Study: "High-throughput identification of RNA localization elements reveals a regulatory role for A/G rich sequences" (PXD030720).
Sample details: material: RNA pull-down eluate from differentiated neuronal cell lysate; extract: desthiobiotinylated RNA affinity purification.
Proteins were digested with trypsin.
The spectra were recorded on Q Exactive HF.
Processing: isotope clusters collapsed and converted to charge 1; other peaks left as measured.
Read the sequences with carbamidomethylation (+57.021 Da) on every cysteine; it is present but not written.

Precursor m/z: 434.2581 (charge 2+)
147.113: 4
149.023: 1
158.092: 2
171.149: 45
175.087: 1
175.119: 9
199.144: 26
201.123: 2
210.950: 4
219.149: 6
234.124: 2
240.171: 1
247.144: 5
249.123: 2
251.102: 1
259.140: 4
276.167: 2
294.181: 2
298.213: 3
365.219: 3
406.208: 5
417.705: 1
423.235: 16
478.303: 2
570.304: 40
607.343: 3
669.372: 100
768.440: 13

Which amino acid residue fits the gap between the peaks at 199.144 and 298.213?
Measured gap 99.069 versus residue mass 99.068: a match to valine (V).

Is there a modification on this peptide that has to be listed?
No modification to report.

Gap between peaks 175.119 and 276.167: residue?
The peaks are 101.048 apart, matching threonine (T) with residue mass 101.048.

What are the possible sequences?
VVVFFTR (prob. 0.99)

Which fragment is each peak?
m/z 158.092: y1-NH3
m/z 171.149: a2
m/z 175.119: y1
m/z 199.144: b2
m/z 219.149: VF-CO internal
m/z 247.144: VF internal
m/z 249.123: FT internal
m/z 259.140: y2-NH3
m/z 276.167: y2
m/z 298.213: b3
m/z 406.208: y3-NH3
m/z 423.235: y3
m/z 570.304: y4
m/z 669.372: y5
m/z 768.440: y6

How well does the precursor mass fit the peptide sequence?
By calculation the m/z is 434.2580, which means an error of +0.3 ppm.

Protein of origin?
SPRY domain containing 3 (Spryd3, E9Q9B3), residues 397 to 403.

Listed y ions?
y1, y2, y3, y4, y5 and y6.